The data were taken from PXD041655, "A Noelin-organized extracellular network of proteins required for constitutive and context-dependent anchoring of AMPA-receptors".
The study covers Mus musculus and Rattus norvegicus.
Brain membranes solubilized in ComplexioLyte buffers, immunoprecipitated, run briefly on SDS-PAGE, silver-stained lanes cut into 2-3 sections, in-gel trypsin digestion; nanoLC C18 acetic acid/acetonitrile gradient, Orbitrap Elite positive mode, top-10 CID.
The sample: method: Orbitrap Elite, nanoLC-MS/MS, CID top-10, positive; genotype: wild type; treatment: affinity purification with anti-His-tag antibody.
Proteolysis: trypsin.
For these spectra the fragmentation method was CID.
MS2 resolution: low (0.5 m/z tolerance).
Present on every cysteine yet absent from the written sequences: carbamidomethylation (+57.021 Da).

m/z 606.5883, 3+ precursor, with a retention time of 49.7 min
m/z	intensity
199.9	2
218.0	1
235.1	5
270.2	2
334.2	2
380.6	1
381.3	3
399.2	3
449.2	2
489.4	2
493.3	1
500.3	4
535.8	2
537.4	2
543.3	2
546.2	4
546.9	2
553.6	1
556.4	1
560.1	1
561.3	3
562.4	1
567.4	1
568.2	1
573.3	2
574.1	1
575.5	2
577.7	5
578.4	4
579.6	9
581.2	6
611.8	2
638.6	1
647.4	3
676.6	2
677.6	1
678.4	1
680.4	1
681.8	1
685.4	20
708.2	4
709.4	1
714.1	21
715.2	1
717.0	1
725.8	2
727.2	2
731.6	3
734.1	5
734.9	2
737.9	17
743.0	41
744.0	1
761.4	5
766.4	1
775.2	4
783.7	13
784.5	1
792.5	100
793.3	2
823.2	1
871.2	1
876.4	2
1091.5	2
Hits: {"SM[+15.9949]VDFMNTDNFTSHR": "99%"}
Chemical formula: C75H112N22O27S2; Calculated monoisotopic mass: 1816.7509 Da; Mass error: -4.3 ppm; Share of listed intensity explained: 58%; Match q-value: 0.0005; Order not fixed by the main ion series: S1-M2, F5-M6, N7-D9, S13-R15
Identified fragments:
* 399.2 = y3 +SHR
* 500.3 = y4 +T
* 647.4 = y5 +F
* 761.4 = y6 +N
* 546.2 = y9²⁺ +NTD
* 685.4 = y11²⁺ +FM
* 743.0 = y12²⁺ +D
* 792.5 = y13²⁺ +V
* 235.1 = b2 +SM[+15.9949]
* 334.2 = b3 +V
* 783.7 = y13-H2O²⁺ or y13-NH3²⁺